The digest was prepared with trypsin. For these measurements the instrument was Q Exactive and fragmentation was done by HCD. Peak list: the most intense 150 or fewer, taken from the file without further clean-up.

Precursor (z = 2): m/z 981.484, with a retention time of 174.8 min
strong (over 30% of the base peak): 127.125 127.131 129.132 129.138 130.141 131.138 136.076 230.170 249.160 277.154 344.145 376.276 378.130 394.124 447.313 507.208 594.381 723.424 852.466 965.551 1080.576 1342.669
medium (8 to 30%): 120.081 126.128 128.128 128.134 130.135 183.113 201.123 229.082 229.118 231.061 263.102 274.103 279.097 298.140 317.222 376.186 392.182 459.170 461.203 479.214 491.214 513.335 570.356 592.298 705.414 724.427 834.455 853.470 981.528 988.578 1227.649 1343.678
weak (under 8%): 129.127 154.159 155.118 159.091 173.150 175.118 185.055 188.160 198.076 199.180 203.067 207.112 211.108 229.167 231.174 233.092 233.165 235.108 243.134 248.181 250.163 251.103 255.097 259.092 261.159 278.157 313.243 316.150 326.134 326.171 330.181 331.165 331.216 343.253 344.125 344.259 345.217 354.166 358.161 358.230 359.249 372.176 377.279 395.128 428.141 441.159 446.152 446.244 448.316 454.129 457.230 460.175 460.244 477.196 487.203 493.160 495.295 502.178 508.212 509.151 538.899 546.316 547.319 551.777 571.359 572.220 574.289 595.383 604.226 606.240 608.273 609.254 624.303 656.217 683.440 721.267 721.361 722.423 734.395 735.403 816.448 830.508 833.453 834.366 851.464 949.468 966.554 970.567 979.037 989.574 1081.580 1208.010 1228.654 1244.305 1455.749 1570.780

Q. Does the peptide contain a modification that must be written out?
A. Yes, this peptide carries a TMT 6/10/11-plex tag on K14.

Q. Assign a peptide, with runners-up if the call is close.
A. LYDDIDFDIEEFAK(tmt) [near certain]

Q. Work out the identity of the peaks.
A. [(120.081, "immonium F"), (126.128, "reporter ion"), (127.125, "reporter ion"), (127.131, "reporter ion"), (128.128, "reporter ion"), (128.134, "reporter ion"), (129.127, "reporter ion"), (129.132, "reporter ion"), (129.138, "reporter ion"), (130.135, "reporter ion"), (130.141, "reporter ion"), (131.138, "reporter ion"), (136.076, "immonium Y"), (201.123, "internal-DI-CO"), (203.067, "internal-DD-CO"), (229.118, "internal-DI"), (230.170, "intact tag"), (231.061, "internal-DD"), (231.174, "intact tag isotope"), (235.108, "internal-DF-CO"), (243.134, "internal-IE"), (249.160, "a2"), (250.163, "a2 isotope"), (251.103, "internal-YD-CO"), (259.092, "internal-EE"), (263.102, "internal-DF"), (277.154, "b2"), (278.157, "b2 isotope"), (279.097, "internal-YD"), (344.145, "internal-DDI"), (354.166, "internal-IEE-H2O"), (358.161, "internal-DIE"), (359.249, "y1-NH3"), (372.176, "internal-IEE"), (376.186, "internal-IDF"), (376.276, "y1"), (377.279, "y1 isotope"), (378.130, "internal-DFD"), (392.182, "b3"), (394.124, "internal-YDD"), (395.128, "internal-YDD isotope"), (447.313, "y2"), (448.316, "y2 isotope"), (459.170, "internal-DDID"), (460.175, "internal-DDID isotope"), (477.196, "internal-EEFA"), (479.214, "a4"), (487.203, "internal-DIEE"), (491.214, "internal-DIDF"), (507.208, "b4"), (508.212, "b4 isotope"), (594.381, "y3"), (595.383, "y3 isotope"), (705.414, "y4-H2O"), (723.424, "y4"), (724.427, "y4 isotope"), (834.455, "y5-H2O"), (852.466, "y5"), (853.470, "y5 isotope"), (965.551, "y6"), (966.554, "y6 isotope"), (1080.576, "y7"), (1081.580, "y7 isotope"), (1227.649, "y8"), (1228.654, "y8 isotope"), (1342.669, "y9"), (1343.678, "y9 isotope"), (1455.749, "y10"), (1570.780, "y11")]